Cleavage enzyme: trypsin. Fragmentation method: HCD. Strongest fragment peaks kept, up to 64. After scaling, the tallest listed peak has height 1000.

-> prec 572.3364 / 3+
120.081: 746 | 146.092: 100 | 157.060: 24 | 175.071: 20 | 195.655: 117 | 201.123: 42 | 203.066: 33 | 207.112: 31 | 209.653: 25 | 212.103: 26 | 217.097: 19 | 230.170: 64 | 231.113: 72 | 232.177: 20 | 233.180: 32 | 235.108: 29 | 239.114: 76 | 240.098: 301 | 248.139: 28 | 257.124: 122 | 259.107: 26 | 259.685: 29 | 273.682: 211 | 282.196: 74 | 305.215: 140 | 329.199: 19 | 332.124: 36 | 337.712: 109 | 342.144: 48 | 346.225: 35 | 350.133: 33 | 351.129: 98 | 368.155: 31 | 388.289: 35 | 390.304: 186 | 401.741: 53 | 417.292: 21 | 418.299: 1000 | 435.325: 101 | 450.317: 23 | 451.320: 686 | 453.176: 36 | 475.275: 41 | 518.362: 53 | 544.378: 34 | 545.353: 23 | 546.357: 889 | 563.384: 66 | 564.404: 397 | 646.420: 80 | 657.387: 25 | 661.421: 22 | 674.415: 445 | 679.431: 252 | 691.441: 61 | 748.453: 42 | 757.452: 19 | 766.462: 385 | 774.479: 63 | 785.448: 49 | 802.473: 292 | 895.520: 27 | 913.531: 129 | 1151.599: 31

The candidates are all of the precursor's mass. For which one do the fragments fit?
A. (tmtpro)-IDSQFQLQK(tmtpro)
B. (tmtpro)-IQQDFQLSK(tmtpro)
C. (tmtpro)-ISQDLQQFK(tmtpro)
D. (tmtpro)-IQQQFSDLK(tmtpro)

D - (tmtpro)-IQQQFSDLK(tmtpro). The b and y ion matches total 2 for A, 4 for B, 2 for C and 10 for D.

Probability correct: 99%
Peak identities: 451.320 (y1+) | 564.404 (y2+) | 679.431 (y3+) | 766.462 (y4+) | 913.531 (y5+) | 418.299 (b1+) | 546.357 (b2+) | 674.415 (b3+) | 802.473 (b4+) | 1151.599 (b7+) | 661.421 (y3-H2O+) | 748.453 (y4-H2O+) | 895.520 (y5-H2O+) | 657.387 (b3-NH3+) | 785.448 (b4-NH3+) | 390.304 (a1+) | 518.362 (a2+) | 646.420 (a3+) | 774.479 (a4+) | 175.071 (internal-SD-CO) | 203.066 (internal-SD) | 207.112 (internal-FS-CO) | 217.097 (internal-FS-H2O) | 235.108 (internal-FS) | 257.124 (internal-QQ) | 332.124 (internal-FSD-H2O) | 350.133 (internal-FSD) | 120.081 (Imm-F) | 305.215 (cleaved tag)